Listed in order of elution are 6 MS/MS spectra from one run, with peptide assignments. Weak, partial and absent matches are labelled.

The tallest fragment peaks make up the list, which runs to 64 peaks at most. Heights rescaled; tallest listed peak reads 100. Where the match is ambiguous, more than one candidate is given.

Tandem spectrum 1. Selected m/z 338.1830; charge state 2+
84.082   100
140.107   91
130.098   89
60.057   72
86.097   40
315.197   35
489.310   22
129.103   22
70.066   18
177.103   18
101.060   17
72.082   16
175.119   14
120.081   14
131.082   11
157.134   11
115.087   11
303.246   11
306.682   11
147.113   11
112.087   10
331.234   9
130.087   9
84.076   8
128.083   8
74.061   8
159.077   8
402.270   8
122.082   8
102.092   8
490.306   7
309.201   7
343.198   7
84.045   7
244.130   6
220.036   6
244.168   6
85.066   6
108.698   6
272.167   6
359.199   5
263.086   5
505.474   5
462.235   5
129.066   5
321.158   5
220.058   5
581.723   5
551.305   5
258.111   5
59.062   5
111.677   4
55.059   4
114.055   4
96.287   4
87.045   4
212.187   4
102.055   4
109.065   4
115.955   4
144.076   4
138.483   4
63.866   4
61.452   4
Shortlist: no reliable match

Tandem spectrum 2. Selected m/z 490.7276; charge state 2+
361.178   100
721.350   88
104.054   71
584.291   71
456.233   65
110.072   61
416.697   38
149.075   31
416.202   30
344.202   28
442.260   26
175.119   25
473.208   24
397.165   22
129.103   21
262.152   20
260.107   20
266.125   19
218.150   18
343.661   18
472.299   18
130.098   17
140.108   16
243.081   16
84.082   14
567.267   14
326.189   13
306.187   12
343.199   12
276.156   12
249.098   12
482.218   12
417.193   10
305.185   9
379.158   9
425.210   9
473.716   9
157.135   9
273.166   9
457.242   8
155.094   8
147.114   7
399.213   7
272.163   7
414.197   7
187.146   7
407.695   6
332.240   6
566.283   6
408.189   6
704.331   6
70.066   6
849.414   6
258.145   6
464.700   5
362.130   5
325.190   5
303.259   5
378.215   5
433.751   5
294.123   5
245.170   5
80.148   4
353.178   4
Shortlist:
1) MQHQGHSR, probability 0.99
Protein's organism: Homo sapiens
Ion assignments:
361.18 → y6^2
721.35 → y6
104.05 → imm M
584.29 → y5
456.23 → y4
110.07 → imm H
416.70 → y7-17^2
416.20 → y7-18^2
175.12 → y1
397.17 → b3
262.15 → y2
260.11 → b2
266.13 → internal-QH
243.08 → b2-17
567.27 → y5-17
482.22 → p-17^2
379.16 → b3-18
425.21 → y7^2
399.21 → y3
566.28 → y5-18
704.33 → y6-17
849.41 → y7

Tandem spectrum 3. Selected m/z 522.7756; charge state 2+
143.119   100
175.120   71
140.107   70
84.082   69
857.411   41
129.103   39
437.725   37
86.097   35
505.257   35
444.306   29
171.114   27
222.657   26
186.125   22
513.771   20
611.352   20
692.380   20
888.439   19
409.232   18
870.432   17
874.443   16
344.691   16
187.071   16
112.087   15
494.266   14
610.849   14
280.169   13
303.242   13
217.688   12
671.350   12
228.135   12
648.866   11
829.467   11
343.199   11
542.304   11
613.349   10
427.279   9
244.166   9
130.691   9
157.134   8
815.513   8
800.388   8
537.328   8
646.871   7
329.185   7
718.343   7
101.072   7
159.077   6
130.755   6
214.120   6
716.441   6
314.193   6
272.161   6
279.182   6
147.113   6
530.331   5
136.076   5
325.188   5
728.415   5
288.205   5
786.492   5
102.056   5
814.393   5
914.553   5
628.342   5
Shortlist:
1) GLGEEDIRR, probability 0.99
Protein's organism: Homo sapiens
Ion assignments:
143.12 → a2
175.12 → y1
857.41 → y7-17
437.73 → y7^2
86.10 → imm L/I
444.31 → y3
171.11 → b2
513.77 → p-18^2
870.43 → b8
874.44 → y7
344.69 → y5^2
187.07 → internal-GE
112.09 → imm R-17
494.27 → y8^2
280.17 → y4^2
671.35 → y5-17
228.14 → b3
542.30 → y4-17
427.28 → y3-17
800.39 → y6-17
159.08 → internal-GE-28
314.19 → y2-17
102.06 → imm E

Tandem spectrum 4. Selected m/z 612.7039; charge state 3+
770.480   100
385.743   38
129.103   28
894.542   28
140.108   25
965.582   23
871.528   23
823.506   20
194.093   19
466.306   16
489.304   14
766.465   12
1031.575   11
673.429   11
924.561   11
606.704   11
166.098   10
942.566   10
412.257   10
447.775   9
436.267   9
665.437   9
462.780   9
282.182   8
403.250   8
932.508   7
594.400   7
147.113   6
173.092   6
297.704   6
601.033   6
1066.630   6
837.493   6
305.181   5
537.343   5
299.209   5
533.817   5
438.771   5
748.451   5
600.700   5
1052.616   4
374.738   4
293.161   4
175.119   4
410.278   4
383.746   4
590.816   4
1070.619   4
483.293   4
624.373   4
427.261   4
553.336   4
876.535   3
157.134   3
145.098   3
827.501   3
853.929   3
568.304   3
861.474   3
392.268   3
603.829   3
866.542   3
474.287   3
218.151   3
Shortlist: unknown

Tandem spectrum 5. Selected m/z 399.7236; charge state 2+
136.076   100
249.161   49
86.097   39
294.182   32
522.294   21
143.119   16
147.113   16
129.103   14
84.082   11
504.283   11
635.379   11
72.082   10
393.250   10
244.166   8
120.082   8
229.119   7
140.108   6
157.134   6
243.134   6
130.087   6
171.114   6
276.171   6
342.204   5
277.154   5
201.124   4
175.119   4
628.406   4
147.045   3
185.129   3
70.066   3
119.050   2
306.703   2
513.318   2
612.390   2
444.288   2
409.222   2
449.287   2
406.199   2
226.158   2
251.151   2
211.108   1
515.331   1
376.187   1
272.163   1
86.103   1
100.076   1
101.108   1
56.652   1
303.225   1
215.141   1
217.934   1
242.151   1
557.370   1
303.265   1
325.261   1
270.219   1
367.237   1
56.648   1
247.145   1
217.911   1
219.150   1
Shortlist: no confident match

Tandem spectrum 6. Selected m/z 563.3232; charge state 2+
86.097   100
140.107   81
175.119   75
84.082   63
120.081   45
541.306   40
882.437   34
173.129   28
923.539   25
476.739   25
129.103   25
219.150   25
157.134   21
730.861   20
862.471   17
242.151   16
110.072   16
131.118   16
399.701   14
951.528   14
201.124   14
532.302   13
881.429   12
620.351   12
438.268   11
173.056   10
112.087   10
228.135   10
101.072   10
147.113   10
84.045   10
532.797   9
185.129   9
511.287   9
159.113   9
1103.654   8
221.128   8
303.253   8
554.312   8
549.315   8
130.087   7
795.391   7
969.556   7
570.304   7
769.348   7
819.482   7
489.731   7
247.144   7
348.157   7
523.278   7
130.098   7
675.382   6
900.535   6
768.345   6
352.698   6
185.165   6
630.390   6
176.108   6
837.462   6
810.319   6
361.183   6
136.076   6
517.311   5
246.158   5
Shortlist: no confident match

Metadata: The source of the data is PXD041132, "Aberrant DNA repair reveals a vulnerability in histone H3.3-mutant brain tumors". The biological material was derived from Homo sapiens. The study asks how pediatric glioma histone H3.3 mutations (K27M, G34R, G34V) affect histone modifications alongside aberrant DNA repair. U2OS cells expressing SNAP-tagged wild-type or mutant H3.3 were extracted, and histone bands were profiled for post-translational modifications by label-free LC-MS/MS, with solvent blanks included. Sample details: strain: U2OS; material: cells (histone gel bands from total extract). The protein sample was treated with trypsin for digestion. Instrument used: Q Exactive HF. Fragmentation used: HCD.